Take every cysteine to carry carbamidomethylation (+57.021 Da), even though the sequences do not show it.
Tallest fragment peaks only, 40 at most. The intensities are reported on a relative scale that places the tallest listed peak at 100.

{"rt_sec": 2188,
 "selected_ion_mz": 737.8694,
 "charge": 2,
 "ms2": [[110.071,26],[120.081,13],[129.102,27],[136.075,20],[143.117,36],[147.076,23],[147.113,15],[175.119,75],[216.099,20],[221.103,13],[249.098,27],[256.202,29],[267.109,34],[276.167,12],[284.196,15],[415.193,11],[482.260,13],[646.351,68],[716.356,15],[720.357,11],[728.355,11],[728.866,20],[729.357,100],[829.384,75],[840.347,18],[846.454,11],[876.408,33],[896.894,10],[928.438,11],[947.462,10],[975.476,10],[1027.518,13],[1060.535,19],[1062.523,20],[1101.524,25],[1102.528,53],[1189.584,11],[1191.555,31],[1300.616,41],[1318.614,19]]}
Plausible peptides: {"REELWDVVGTDR": "firm, 99%"}
Molecular formula: C63H99N19O22
Monoisotopic mass: 1473.7212 Da
Ions assigned: y1 175.119; b3 415.193; y6 646.351; prec-H2O(2+) 728.866; prec-NH3(2+) 729.357; b6 829.384; y8 947.462; b8 1027.518; y9 1060.535; y10 1189.584; b11 1300.616

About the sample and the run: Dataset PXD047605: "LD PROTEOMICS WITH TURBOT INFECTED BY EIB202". This sample is of Scophthalmus maximus origin. Proteolysis: trypsin. Measured on Q Exactive HF (HCD).